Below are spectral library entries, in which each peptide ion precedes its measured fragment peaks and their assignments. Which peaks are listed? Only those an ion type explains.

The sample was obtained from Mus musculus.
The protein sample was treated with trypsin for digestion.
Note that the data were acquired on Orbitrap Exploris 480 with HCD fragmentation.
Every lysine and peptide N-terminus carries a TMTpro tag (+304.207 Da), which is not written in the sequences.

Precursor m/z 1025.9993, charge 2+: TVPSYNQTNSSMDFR
120.0816	35	immonium F
136.0767	33	immonium Y
158.0935	33	y1-NH3
175.1199	190	y1
305.1632	51	y2-NH3
305.2155	65	cleaved tag
322.1894	999	y2
378.2694	94	a1
406.2644	529	b1
437.2180	38	y3
462.2024	40	internal-PSYN
477.3389	143	a2
487.3234	130	b2-H2O
505.3339	411	b2
590.2627	37	internal-PSYNQ
655.2925	44	y5
689.4216	51	b4
742.3246	55	y6
824.4896	30	a5
839.3404	32	y7-NH3
852.4850	28	b5
856.3698	62	y7
957.4180	65	y8
966.5331	41	b6
1016.9988	25	prec-H2O 2+
1085.4792	44	y9
1094.5900	38	b7
1182.4989	24	y10-NH3
1199.5234	60	y10
1362.5892	48	y11
1449.6216	41	y12
1528.6659	28	y13-H2O
1529.6458	66	y13-NH3
1546.6693	612	y13
1645.7351	81	y14
1729.8286	37	b13
Confidence: 99%

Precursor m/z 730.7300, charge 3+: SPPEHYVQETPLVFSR
120.0816	69	immonium F
136.0766	181	immonium Y
175.1202	171	y1
183.1505	43	internal-PL-CO
211.1456	50	internal-PL
262.1528	32	y2
267.1108	47	internal-EH
273.1366	62	internal-HY-CO
301.1317	62	internal-HY
305.2161	77	cleaved tag
310.2147	43	internal-PLV
324.1575	68	internal-PPE
392.1957	31	y3-NH3
392.2491	393	b1
409.2224	56	y3
417.7284	44	b5-H2O 2+
426.7335	893	b5 2+
461.2175	42	internal-PPEH
508.2661	272	b6 2+
508.2913	33	y4
557.8002	78	b7 2+
621.8303	45	b8 2+
686.3531	34	b9 2+
687.4049	99	a4
701.4019	39	y6-NH3
715.3995	999	b4
718.4295	292	y6
819.4778	226	y7
852.4595	87	b5
899.9658	92	y15 2+
900.4675	111	y15 2+ M+1
930.5130	32	y8-H2O
948.5215	241	y8
1058.5719	57	y9-H2O
1059.5553	108	y9-NH3
1076.5806	432	y9
1175.6498	410	y10
1338.7146	265	y11
1475.7749	32	y12
Confidence: 99%

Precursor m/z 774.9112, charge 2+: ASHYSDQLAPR
158.0935	67	y1-NH3
175.1203	187	y1
255.1470	224	y2-NH3
272.1738	221	y2
305.2160	303	cleaved tag
343.2112	98	y3
348.2589	88	a1
376.2540	199	b1
425.7264	56	b5 2+
463.2873	166	b2
483.2399	154	b6 2+
547.2695	318	b7 2+
567.3291	80	y5-NH3
584.3553	999	y5
600.3478	107	b3
603.8121	86	b8 2+
763.4122	84	b4
766.4035	60	prec-NH3 2+
786.4156	150	y7
949.4828	162	y8
965.4704	208	b6
1086.5383	153	y9
1093.5273	113	b7
1173.5723	194	y10
1277.6534	55	b9
Confidence: 99%

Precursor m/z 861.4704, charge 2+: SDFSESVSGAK
305.2162	252	cleaved tag
392.2493	286	b1
451.3233	999	y1
507.2769	536	b2
522.3606	532	y2
579.3822	363	y3
654.3455	317	b3
666.4153	585	y4
852.5173	200	y6
870.4219	284	b5
939.4418	144	b6-H2O
957.4549	380	b6
1056.5266	228	b7
1143.5594	208	b8
1182.5675	147	b9-H2O
1271.6187	145	b10
Confidence: 99%

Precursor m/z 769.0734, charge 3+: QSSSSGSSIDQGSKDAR
158.0934	40	y1-NH3
175.1202	304	y1
229.1311	46	y2-NH3
246.1579	999	y2
305.2163	93	cleaved tag
361.1856	60	y3
405.2804	39	a1
433.2760	182	b1
469.2764	53	y6 2+
520.3088	73	b2
524.7927	116	y7-NH3 2+
533.3065	314	y7 2+
607.3426	52	b3
694.3726	76	b4
763.0695	74	prec-H2O 3+
781.4077	72	b5
838.4302	46	b6
925.4619	52	b7
936.9708	57	y16 2+
937.5456	74	y6
994.4855	52	b8-H2O
1012.4937	100	b8
1030.5289	170	b15 2+
1048.5776	98	y7-NH3
1057.5283	42	b16-NH3 2+
1065.6046	165	y7
1180.6317	132	y8
1240.6085	225	b10
1293.7207	40	y9
1524.8053	56	y12
1611.8387	67	y13
1872.9443	63	y16
Confidence: 99%

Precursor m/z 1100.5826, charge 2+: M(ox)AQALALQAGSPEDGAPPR
175.1202	208	y1
272.1745	67	y2
305.2169	139	cleaved tag
352.2003	210	y3-NH3
369.2273	166	y3
459.2929	86	b2-CH4SO
497.2868	999	y5
523.2901	78	b2
587.3509	155	b3-CH4SO
612.3149	131	y6
651.3505	72	b3
658.3913	153	b4-CH4SO
722.3870	194	b4
771.4757	172	b5-CH4SO
835.4752	98	b5
838.4123	191	y8
842.5131	118	b6-CH4SO
906.5118	171	b6
908.4249	66	y9-NH3
955.5974	66	b7-CH4SO
982.4665	104	y10
1053.5072	104	y11
1181.5597	89	y12
1294.6453	60	y13
1365.6848	145	y14
1366.6901	222	y14 M+1
1677.8611	81	y17
Confidence: 99%